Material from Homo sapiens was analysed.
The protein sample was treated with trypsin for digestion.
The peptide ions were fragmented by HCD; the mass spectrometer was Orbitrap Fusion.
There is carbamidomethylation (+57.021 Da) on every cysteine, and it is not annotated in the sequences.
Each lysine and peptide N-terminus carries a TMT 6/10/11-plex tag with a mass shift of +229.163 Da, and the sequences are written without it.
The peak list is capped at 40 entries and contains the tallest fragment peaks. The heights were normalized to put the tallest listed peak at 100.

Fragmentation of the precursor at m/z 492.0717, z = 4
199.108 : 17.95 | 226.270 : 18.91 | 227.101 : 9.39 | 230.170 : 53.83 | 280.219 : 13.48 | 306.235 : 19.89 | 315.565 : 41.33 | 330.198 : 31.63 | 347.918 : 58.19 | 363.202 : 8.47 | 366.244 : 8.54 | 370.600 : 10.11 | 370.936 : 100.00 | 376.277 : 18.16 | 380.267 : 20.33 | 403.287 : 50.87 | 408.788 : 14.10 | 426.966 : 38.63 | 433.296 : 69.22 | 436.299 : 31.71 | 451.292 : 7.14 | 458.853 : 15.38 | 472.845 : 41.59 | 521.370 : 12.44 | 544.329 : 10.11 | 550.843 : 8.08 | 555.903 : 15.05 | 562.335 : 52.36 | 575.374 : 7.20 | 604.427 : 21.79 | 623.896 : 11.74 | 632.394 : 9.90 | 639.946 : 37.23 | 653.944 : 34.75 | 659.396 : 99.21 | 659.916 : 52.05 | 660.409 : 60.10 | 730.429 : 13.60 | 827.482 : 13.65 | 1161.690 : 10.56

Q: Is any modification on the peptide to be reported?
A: No modification to report.

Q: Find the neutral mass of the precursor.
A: Mass (neutral) 1964.258 Da, computed as (m/z − 1.00728) × 4.

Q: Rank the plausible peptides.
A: KKPPPAPEGK
Certainty: almost certain

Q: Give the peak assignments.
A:
199.108 int. PE-CO
227.101 int. PE
230.170 cleaved tag
315.565 b2(3+)
330.198 y4(2+)
347.918 b3(3+)
363.202 int. PPPA
376.277 y1
380.267 b4(3+)
433.296 y2
436.299 b6(3+)
472.845 b2(2+)
521.370 b3(2+)
544.329 y3-H2O
562.335 y3
653.944 b6(2+)
659.396 y4
730.429 y5
827.482 y6

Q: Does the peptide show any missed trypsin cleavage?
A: Count: 1. Location: after K1.

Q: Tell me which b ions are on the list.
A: b2, b3, b4 and b6.

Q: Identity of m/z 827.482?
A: What appears at m/z 827.482 is y6, namely the last 6 residues (PAPEGK), charge 1+.